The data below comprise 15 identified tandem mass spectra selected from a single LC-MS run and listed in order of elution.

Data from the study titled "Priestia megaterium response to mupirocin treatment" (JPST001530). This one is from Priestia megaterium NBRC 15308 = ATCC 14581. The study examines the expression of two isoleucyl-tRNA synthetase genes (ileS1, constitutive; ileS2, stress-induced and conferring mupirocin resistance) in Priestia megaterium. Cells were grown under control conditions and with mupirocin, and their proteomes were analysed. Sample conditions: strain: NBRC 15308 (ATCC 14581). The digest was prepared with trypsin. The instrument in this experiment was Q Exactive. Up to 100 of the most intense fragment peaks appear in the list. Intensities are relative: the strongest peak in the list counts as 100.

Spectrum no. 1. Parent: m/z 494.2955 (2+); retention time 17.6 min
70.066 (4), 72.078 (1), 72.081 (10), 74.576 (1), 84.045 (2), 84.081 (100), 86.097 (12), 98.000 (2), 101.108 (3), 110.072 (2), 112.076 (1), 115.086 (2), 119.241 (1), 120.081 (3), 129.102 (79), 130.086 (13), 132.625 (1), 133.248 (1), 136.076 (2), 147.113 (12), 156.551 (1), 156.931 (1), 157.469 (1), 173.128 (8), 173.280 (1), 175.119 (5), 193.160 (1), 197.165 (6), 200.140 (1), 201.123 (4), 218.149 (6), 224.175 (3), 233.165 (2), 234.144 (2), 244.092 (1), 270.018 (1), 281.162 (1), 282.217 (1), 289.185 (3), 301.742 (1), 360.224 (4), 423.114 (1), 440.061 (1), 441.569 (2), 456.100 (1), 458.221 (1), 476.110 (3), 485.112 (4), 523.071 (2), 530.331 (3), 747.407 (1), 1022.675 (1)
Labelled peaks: 147.113 is y1, 218.149 is y2, 289.185 is y3, 360.224 is y4, 530.331 is y6, 129.102 is y1-H2O, 130.086 is y1-NH3, 200.140 is y2-H2O, 201.123 is y2-NH3, 224.175 is b2-H2O, 101.108 is a1, 72.081 is V immonium, 84.081 is K-NH3 immonium, 86.097 is L/I immonium
Ranking:
- KLTDAVAAAK - 0.99
PTMs: none
Molecular formula: C43H78N12O14
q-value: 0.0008
Taxon: Priestia megaterium
Neutral mass: 986.576 Da

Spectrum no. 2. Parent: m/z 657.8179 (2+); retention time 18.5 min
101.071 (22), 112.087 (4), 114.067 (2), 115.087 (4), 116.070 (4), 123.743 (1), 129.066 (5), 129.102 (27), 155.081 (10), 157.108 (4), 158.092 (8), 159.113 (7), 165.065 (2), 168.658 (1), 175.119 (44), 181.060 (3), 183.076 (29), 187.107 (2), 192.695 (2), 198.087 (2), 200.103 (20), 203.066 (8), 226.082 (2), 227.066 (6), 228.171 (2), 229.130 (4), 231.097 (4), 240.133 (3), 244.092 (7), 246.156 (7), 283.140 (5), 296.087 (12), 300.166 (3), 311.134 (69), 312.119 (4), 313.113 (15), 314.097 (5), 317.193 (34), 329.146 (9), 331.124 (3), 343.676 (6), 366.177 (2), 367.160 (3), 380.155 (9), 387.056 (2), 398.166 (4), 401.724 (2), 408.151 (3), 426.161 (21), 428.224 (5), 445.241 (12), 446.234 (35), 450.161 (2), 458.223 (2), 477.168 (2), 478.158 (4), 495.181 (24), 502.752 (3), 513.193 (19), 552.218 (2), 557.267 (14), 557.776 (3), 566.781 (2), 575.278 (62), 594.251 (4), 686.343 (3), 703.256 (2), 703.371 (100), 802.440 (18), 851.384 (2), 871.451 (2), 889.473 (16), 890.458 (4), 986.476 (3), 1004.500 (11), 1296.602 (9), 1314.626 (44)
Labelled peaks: 175.119 is y1, 246.156 is y2, 317.193 is y3, 446.234 is y4, 575.278 is y5, 703.371 is y6, 802.440 is y7, 401.724 is y7²⁺, 889.473 is y8, 445.241 is y8²⁺, 1004.500 is y9, 502.752 is y9²⁺, 566.781 is y10²⁺, 183.076 is b2, 311.134 is b3, 426.161 is b4, 513.193 is b5, 157.108 is y1-H2O, 158.092 is y1-NH3, 229.130 is y2-NH3, 300.166 is y3-NH3, 428.224 is y4-H2O, 557.267 is y5-H2O, 686.343 is y6-NH3, 343.676 is y6-NH3²⁺, 557.776 is y10-H2O²⁺, 165.065 is b2-H2O, 408.151 is b4-H2O, 495.181 is b5-H2O, 594.251 is b6-H2O, 851.384 is b8-H2O, 155.081 is a2, 283.140 is a3, 398.166 is a4, 1314.626 is parent, 159.113 is SV-CO internal, 187.107 is SV internal, 200.103 is AQ internal, 203.066 is DS internal, 228.171 is VK internal, 244.092 is QD internal, 313.113 is QDS-H2O internal, 331.124 is QDS internal, 458.223 is KEEA internal, 101.071 is Q immonium, 112.087 is R-NH3 immonium
Ranking:
- (-17.03)-QAQDSVKEEAAR - 0.99
PTMs: cyclisation to pyroglutamate on the N-terminus
Molecular formula: C53H87N17O22
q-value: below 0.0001
Taxon: Priestia megaterium
Neutral mass: 1313.621 Da

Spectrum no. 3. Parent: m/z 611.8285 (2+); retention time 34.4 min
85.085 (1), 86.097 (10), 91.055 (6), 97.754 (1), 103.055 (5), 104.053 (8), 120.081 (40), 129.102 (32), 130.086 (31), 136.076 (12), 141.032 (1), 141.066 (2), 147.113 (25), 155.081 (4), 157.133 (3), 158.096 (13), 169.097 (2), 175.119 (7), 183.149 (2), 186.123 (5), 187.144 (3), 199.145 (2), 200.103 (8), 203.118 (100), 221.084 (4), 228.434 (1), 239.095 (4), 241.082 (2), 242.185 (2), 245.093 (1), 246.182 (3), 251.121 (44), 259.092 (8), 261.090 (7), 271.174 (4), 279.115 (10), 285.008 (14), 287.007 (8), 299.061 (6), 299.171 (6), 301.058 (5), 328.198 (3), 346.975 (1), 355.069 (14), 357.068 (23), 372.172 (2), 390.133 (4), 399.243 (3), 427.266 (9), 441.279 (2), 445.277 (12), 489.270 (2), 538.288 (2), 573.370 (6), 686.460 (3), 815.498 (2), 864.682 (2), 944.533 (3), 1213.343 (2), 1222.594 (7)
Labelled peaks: 147.113 is y1, 246.182 is y2, 445.277 is y5, 573.370 is y6, 686.460 is y7, 815.498 is y8, 944.533 is y9, 538.288 is y10²⁺, 279.115 is b2, 129.102 is y1-H2O, 130.086 is y1-NH3, 399.243 is y8-H2O²⁺, 251.121 is a2, 200.103 is GAA internal, 299.171 is GAAV internal, 328.198 is KGAA internal, 390.133 is MEE internal, 86.097 is L/I immonium, 104.053 is M immonium, 120.081 is F immonium
Ranking:
- FMEELKGAAVK - 0.99
PTMs: none
Molecular formula: C55H91N13O16S
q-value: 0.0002
Taxon: Priestia megaterium
Neutral mass: 1221.642 Da

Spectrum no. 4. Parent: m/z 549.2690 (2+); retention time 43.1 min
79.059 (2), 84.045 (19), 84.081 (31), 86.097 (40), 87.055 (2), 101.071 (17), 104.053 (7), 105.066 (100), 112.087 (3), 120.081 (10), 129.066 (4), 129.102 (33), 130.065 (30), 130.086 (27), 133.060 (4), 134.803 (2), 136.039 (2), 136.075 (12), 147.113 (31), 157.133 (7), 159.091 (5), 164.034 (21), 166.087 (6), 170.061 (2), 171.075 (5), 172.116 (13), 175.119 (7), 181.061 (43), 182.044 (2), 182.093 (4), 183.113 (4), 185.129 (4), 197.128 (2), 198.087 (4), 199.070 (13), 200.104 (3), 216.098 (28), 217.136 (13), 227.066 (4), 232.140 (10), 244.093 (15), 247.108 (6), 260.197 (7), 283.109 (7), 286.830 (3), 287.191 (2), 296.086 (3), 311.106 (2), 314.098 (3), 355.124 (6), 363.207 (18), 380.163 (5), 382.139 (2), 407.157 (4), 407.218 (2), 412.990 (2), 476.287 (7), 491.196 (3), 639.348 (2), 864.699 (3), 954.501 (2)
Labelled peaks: 147.113 is y1, 260.197 is y2, 363.207 is y3, 476.287 is y4, 639.348 is y5, 216.098 is b2, 129.102 is y1-H2O, 130.086 is y1-NH3, 198.087 is b2-H2O, 199.070 is b2-NH3, 314.098 is b3-NH3, 380.163 is YLC internal, 407.157 is DQY internal, 84.045 is Q-NH3 immonium, 84.081 is K-NH3 immonium, 86.097 is L/I immonium, 101.071 is Q immonium, 136.075 is Y immonium
Ranking:
- SQDQYLCLK - 0.99
PTMs: none
Molecular formula: C47H76N12O16S
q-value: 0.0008
Taxon: Priestia megaterium
Neutral mass: 1096.523 Da

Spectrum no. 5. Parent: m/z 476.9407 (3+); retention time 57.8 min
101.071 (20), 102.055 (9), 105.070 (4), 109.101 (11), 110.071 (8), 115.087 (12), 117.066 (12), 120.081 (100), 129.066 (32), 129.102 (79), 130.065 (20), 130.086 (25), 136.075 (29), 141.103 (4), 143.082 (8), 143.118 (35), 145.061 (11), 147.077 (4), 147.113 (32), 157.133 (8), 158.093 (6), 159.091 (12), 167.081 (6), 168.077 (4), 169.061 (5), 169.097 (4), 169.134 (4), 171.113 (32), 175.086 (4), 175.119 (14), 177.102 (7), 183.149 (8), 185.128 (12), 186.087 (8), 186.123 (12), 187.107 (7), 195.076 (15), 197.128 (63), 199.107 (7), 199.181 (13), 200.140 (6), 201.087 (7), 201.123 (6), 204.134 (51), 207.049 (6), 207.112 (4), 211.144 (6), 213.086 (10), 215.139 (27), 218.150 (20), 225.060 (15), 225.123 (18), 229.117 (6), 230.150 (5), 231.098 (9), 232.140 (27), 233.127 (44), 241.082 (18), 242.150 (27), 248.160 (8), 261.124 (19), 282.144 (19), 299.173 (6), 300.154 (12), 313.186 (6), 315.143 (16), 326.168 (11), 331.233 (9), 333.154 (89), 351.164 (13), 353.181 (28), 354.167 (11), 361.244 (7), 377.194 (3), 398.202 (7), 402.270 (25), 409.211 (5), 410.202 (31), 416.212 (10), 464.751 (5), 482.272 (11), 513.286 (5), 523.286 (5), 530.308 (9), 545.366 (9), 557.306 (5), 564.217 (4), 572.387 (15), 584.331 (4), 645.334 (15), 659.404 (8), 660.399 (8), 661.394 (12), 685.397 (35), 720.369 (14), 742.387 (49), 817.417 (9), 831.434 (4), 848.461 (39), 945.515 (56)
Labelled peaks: 147.113 is y1, 218.150 is y2, 331.233 is y3, 402.270 is y4, 659.404 is y7, 129.102 is y1-H2O, 130.086 is y1-NH3, 200.140 is y2-H2O, 201.123 is y2-NH3, 225.123 is b2-H2O, 353.181 is b3-H2O, 354.167 is b3-NH3, 410.202 is b4-H2O, 523.286 is b5-H2O, 102.055 is a1, 215.139 is a2, 101.071 is Q immonium
Ranking:
- EIQGIAASSGIAIAK - 0.90
PTMs: none
Molecular formula: C62H109N17O21
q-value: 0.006
Neutral mass: 1427.800 Da
Likely co-fragmented peptide: EEILPYLRPDGK, charge 3, m/z 477.26; its peaks: 204.134 is y2, 416.212 is y4, 685.397 is y6, 848.461 is y7, 945.515 is y8

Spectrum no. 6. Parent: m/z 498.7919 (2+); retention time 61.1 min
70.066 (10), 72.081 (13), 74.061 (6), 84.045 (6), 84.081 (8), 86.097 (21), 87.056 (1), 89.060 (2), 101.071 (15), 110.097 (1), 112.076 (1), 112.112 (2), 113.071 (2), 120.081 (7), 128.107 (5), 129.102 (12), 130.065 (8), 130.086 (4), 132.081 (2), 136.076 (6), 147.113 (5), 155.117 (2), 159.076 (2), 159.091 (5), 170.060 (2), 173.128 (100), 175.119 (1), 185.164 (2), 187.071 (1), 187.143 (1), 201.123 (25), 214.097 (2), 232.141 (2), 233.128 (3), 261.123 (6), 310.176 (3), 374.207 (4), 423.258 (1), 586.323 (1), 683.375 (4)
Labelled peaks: 147.113 is y1, 310.176 is y2, 423.258 is y3, 586.323 is y4, 683.375 is y5, 201.123 is b2, 129.102 is y1-H2O, 130.086 is y1-NH3, 74.061 is a1, 173.128 is a2, 233.128 is PY-CO internal, 261.123 is PY internal, 374.207 is LPY internal, 70.066 is P immonium, 72.081 is V immonium, 84.081 is K-NH3 immonium, 86.097 is L/I immonium, 136.076 is Y immonium
Ranking:
- TVLPYLYK - 0.99
PTMs: none
Molecular formula: C50H77N9O12
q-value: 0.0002
Taxon: Priestia megaterium
Neutral mass: 995.569 Da

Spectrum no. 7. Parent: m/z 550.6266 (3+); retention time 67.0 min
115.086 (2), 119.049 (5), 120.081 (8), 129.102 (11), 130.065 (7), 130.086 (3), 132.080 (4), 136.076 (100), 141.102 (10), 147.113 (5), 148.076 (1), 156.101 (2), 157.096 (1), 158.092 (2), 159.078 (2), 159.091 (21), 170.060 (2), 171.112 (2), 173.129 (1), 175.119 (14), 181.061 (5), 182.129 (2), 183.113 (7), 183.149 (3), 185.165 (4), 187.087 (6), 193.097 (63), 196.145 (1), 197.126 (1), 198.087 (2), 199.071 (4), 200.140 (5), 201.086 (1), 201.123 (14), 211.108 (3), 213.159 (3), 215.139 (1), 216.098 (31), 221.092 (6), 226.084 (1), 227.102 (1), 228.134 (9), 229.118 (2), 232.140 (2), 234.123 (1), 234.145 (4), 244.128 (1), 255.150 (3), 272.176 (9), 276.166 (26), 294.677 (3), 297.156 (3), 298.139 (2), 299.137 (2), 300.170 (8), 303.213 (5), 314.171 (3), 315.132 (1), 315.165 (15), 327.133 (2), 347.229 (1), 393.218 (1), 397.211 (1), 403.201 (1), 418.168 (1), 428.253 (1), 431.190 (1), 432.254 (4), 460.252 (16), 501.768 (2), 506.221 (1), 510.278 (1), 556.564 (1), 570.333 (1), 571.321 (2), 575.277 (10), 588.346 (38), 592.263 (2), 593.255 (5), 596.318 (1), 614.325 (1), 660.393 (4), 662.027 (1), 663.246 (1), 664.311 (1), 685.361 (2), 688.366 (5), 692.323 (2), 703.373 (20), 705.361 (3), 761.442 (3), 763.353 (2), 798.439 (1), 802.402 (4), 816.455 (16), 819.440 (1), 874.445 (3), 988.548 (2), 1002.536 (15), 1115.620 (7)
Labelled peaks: 147.113 is y1, 303.213 is y2, 432.254 is y3, 588.346 is y5, 294.677 is y5²⁺, 703.373 is y6, 816.455 is y7, 1002.536 is y8, 501.768 is y8²⁺, 1115.620 is y9, 221.092 is b2, 129.102 is y1-H2O, 130.086 is y1-NH3, 570.333 is y5-H2O, 571.321 is y5-NH3, 685.361 is y6-H2O, 798.439 is y7-H2O, 418.168 is b4-H2O, 193.097 is a2, 157.096 is GV internal, 185.165 is VL-CO internal, 198.087 is SQ-H2O internal, 201.123 is LD-CO internal, 213.159 is VL internal, 216.098 is SQ internal, 229.118 is LD internal, 272.176 is LW-CO internal, 297.156 is SQV-H2O internal, 300.170 is LW internal, 315.165 is SQV internal, 428.253 is SQVL internal, 136.076 is Y immonium, 159.091 is W immonium
Ranking:
- GYSQVLWLDGVERK - 0.99
PTMs: none
Molecular formula: C75H116N20O22
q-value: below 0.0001
Taxon: Priestia megaterium
Neutral mass: 1648.858 Da
Likely co-fragmented peptide: INGIYYYAVSDDTR, charge 3, m/z 550.60; its peaks: 175.119 is y1, 228.134 is b2, 276.166 is y2, 506.221 is y4, 593.255 is y5, 692.323 is y6, 763.353 is y7

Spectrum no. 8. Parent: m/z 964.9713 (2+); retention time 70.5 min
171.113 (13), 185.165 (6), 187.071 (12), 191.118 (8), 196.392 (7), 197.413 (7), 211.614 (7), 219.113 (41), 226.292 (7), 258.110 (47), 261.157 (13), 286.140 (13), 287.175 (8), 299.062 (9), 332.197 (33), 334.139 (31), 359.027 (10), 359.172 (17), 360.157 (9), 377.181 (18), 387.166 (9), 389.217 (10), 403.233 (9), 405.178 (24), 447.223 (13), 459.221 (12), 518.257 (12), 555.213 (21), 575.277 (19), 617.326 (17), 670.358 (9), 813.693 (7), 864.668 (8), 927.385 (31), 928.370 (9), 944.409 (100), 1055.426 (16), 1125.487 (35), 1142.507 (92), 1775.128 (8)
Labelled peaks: 261.157 is y2, 944.409 is y8, 1142.507 is y10, 187.071 is b2, 258.110 is b3, 405.178 is b4, 518.257 is b5, 617.326 is b6, 927.385 is y8-NH3, 1125.487 is y10-NH3, 387.166 is b4-H2O, 670.358 is b7-H2O, 377.181 is a4, 171.113 is VA internal, 191.118 is AF-CO internal, 219.113 is AF internal, 332.197 is AFI internal, 334.139 is DAF internal, 447.223 is DAFI internal, 555.213 is PNNND internal
Ranking:
- ADAFIVAVPTPNNNDENK - 0.90
PTMs: none
Molecular formula: C83H129N23O30
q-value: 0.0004
Taxon: Priestia megaterium
Neutral mass: 1927.928 Da

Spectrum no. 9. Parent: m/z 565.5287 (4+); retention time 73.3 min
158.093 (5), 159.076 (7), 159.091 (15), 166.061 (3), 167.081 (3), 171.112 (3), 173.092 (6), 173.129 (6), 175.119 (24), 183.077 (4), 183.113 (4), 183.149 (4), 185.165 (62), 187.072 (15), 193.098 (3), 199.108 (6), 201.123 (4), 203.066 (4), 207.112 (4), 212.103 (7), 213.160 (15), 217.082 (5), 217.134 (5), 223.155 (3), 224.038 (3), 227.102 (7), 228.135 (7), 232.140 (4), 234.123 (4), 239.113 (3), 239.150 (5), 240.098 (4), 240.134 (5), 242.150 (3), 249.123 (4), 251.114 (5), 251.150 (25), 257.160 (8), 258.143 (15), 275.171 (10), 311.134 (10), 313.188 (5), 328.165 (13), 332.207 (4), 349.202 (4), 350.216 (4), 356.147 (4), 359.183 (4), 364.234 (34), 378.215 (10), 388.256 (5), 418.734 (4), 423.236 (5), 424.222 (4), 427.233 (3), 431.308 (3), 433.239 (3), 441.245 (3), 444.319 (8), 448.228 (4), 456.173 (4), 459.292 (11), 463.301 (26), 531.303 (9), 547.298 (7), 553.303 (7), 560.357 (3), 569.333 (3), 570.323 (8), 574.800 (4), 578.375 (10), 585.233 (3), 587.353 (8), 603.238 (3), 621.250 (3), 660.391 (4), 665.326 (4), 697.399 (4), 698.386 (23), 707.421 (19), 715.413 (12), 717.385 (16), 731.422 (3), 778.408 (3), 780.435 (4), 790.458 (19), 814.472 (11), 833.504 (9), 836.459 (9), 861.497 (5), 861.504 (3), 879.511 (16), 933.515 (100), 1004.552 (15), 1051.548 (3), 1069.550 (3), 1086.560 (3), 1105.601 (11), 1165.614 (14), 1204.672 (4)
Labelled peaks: 175.119 is y1, 431.308 is y3, 578.375 is y4, 707.421 is y5, 836.459 is y6, 418.734 is y6²⁺, 933.515 is y7, 1004.552 is y8, 1105.601 is y9, 553.303 is y9²⁺, 1204.672 is y10, 621.250 is b6, 158.093 is y1-NH3, 183.077 is b2-H2O, 456.173 is b5-H2O, 603.238 is b6-H2O, 173.092 is a2, 356.147 is PEE internal
Ranking:
- EAADSFFTDAVTAPEEFKKR - 0.99
PTMs: none
Molecular formula: C101H151N25O34
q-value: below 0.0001
Taxon: Priestia megaterium
Neutral mass: 2258.086 Da
Likely co-fragmented peptide: LHIVPFTAVQQAIQK, charge 3, m/z 565.00; its peaks: 251.150 is b2, 275.171 is y2, 364.234 is b3, 388.256 is y3, 459.292 is y4, 463.301 is b4, 560.357 is b5, 587.353 is y5, 715.413 is y6, 814.472 is y7, 879.511 is b8

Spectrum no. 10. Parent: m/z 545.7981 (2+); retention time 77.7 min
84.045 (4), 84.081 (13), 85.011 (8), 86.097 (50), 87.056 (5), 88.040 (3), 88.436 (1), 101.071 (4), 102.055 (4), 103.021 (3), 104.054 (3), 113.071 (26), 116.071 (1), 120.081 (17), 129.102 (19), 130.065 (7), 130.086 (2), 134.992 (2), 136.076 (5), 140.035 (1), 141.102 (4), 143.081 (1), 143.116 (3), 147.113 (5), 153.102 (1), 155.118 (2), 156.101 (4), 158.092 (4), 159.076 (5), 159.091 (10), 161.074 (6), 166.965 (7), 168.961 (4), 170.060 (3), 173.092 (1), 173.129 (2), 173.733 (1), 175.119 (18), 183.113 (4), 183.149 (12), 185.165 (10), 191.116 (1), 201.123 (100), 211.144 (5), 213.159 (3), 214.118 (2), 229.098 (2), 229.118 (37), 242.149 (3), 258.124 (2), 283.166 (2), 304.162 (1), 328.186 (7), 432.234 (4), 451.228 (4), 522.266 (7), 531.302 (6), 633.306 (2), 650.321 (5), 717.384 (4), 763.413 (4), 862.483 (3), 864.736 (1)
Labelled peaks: 175.119 is y1, 304.162 is y2, 451.228 is y3, 522.266 is y4, 650.321 is y5, 763.413 is y6, 862.483 is y7, 229.118 is b2, 328.186 is b3, 158.092 is y1-NH3, 633.306 is y5-NH3, 88.040 is a1, 201.123 is a2, 185.165 is IV-CO internal, 213.159 is IV internal, 242.149 is LQ internal, 84.045 is E-H2O immonium, 86.097 is L/I immonium, 101.071 is Q immonium, 102.055 is E immonium, 120.081 is F immonium
Ranking:
- DIVLQAFER - 0.99
PTMs: none
Molecular formula: C49H79N13O15
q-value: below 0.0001
Taxon: Priestia megaterium
Neutral mass: 1089.582 Da

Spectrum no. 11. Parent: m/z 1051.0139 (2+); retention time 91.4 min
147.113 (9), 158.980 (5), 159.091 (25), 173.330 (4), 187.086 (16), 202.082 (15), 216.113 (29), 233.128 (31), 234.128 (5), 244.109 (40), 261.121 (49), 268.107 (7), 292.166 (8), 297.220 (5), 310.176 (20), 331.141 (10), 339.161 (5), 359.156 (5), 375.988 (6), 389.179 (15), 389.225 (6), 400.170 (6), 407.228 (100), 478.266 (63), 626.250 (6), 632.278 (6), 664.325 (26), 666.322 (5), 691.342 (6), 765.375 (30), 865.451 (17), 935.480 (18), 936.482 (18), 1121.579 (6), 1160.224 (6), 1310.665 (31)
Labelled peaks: 147.113 is y1, 310.176 is y2, 407.228 is y3, 478.266 is y4, 664.325 is y6, 765.375 is y7, 935.480 is y9, 1121.579 is y11, 244.109 is b2, 292.166 is y2-H2O, 216.113 is a2, 202.082 is NS internal, 233.128 is PY-CO internal, 261.121 is PY internal, 359.156 is TGEA internal, 159.091 is W immonium, 936.482 is y9 isotope
Ranking:
- GWFNSSLSTSVAVTGEAPYK - 0.90
PTMs: none
Molecular formula: C95H141N23O31
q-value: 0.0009
Neutral mass: 2100.013 Da

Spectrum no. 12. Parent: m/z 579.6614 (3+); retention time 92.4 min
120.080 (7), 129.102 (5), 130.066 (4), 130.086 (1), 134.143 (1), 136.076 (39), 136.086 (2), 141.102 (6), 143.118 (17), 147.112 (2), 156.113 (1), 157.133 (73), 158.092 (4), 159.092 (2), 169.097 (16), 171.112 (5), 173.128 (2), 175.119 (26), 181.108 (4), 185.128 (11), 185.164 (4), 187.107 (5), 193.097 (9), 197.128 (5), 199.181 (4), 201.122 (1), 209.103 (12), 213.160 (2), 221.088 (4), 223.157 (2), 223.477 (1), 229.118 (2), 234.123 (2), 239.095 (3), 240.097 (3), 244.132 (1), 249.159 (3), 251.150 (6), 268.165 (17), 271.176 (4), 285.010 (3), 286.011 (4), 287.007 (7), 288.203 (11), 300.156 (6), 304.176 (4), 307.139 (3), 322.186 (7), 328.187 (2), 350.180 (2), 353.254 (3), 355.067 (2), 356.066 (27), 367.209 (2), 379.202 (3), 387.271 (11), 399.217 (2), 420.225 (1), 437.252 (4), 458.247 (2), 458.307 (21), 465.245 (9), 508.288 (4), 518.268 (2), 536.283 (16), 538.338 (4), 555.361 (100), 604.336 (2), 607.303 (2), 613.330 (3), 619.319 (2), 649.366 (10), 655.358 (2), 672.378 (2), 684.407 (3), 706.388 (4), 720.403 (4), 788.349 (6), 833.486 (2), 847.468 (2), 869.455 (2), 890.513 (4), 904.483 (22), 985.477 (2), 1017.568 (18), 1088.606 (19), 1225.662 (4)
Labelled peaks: 175.119 is y1, 288.203 is y2, 387.271 is y3, 458.307 is y4, 555.361 is y5, 684.407 is y6, 847.468 is y7, 904.483 is y8, 1017.568 is y9, 1088.606 is y10, 1225.662 is y11, 613.330 is y11²⁺, 185.128 is b2, 300.156 is b3, 649.366 is b6, 720.403 is b7, 833.486 is b8, 890.513 is b9, 158.092 is y1-NH3, 271.176 is y2-NH3, 538.338 is y5-NH3, 604.336 is y11-H2O²⁺, 157.133 is a2, 141.102 is PA-CO internal, 143.118 is LG-CO internal, 169.097 is PA internal, 171.112 is LG internal, 181.108 is HA-CO internal, 185.164 is VL-CO internal, 201.122 is ID-CO internal, 209.103 is HA internal, 213.160 is VL internal, 223.157 is LH-CO internal, 229.118 is ID internal, 251.150 is LH internal, 268.165 is PAV internal, 322.186 is LHA internal, 328.187 is IDV internal, 465.245 is DVLH internal, 136.076 is Y immonium
Ranking:
- AIDVLHALGYEPAVIR - 0.99
PTMs: none
Molecular formula: C80H129N21O22
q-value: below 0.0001
Taxon: Priestia megaterium
Neutral mass: 1735.962 Da

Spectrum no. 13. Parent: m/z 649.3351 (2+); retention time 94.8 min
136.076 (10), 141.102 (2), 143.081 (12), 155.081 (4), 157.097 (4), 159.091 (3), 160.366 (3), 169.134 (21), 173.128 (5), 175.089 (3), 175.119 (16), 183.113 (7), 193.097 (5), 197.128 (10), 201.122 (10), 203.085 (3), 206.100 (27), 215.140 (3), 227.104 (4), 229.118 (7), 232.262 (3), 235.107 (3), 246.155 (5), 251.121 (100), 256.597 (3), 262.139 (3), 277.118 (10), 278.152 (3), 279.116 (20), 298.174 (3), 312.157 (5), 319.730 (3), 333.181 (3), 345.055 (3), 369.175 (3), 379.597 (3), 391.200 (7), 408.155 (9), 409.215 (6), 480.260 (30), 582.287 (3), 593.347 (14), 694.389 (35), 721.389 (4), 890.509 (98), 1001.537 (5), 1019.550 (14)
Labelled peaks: 175.119 is y1, 246.155 is y2, 480.260 is y4, 593.347 is y5, 694.389 is y6, 890.509 is y8, 1019.550 is y9, 279.116 is b2, 408.155 is b3, 1001.537 is y9-H2O, 251.121 is a2, 169.134 is PV-CO internal, 173.128 is VT-CO internal, 183.113 is VT-H2O internal, 197.128 is PV internal, 201.122 is VT internal, 215.140 is TL internal, 227.104 is EP internal, 235.107 is FS internal, 277.118 is FE internal, 298.174 is PVT internal
Ranking:
- MFEPVTLFSAR - 0.99
PTMs: none
Molecular formula: C60H92N14O16S
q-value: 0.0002
Taxon: Priestia megaterium
Neutral mass: 1296.656 Da

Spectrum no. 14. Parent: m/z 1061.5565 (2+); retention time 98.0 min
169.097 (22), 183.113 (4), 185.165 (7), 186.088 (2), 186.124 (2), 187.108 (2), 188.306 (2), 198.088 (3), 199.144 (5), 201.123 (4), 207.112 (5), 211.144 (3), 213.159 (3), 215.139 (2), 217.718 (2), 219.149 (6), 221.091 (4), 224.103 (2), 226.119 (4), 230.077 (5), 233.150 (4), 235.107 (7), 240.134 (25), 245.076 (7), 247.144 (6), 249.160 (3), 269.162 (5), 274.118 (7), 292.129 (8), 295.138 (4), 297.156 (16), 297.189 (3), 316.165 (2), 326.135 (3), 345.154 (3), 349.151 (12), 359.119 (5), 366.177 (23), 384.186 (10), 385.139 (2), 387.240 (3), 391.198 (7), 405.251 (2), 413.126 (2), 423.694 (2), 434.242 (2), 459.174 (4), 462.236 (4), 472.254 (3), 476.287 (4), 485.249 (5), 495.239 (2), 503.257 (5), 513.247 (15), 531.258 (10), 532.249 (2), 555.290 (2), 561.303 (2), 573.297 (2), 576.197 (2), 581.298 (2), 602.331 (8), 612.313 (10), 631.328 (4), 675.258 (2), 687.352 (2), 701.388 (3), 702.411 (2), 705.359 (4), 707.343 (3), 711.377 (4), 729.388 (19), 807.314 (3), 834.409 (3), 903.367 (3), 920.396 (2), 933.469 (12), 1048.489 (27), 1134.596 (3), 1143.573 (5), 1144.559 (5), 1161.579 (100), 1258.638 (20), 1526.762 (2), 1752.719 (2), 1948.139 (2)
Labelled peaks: 233.150 is y2, 405.251 is b3, 476.287 is b4, 705.359 is b6, 834.409 is b7, 933.469 is b8, 1048.489 is b9, 1161.579 is b10, 581.298 is b10²⁺, 1258.638 is b11, 215.139 is y2-H2O, 387.240 is b3-H2O, 573.297 is b5-NH3, 687.352 is b6-H2O, 1143.573 is b10-H2O, 1144.559 is b10-NH3, 1526.762 is b15-H2O, 240.134 is PAA internal, 274.118 is GSF-H2O internal, 292.129 is GSF internal, 297.156 is PAAG internal, 349.151 is YAN internal, 359.119 is NDE internal, 384.186 is PAAGS internal, 391.198 is GSFV internal, 459.174 is DEVD internal, 462.236 is LYAN internal, 531.258 is PAAGSF internal
Ranking:
- KLYANDEVDIPAAGSFVVIT - 0.90
PTMs: none
Molecular formula: C97H152N22O31
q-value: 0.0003
Taxon: Priestia megaterium
Neutral mass: 2121.098 Da

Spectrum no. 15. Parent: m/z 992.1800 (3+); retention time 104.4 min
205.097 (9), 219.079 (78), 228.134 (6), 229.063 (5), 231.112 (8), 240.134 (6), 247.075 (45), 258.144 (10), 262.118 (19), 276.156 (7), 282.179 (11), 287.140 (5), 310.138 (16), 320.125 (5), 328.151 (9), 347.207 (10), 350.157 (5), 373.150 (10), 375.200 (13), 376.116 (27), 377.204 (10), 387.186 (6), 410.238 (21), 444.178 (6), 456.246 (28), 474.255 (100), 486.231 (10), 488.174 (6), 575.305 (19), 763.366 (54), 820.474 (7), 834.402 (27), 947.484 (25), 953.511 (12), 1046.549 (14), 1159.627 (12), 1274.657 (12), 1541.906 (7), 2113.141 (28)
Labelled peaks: 276.156 is y2, 377.204 is y3, 474.255 is y4, 575.305 is y5, 763.366 is y7, 834.402 is y8, 947.484 is y9, 1046.549 is y10, 1159.627 is y11, 1274.657 is y12, 247.075 is b2, 376.116 is b3, 258.144 is y2-H2O, 456.246 is y4-H2O, 229.063 is b2-H2O, 219.079 is a2, 205.097 is FG internal, 228.134 is GGL internal, 262.118 is FGG internal, 282.179 is IPA internal, 310.138 is PTE-H2O internal, 328.151 is PTE internal, 375.200 is FGGL internal, 410.238 is PALQ internal
Ranking:
- DMEFGGLIPALQSNKVDLVLAGMTPTEK - 0.90
PTMs: none
Molecular formula: C131H216N32O42S2
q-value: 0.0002
Taxon: Priestia megaterium
Neutral mass: 2973.518 Da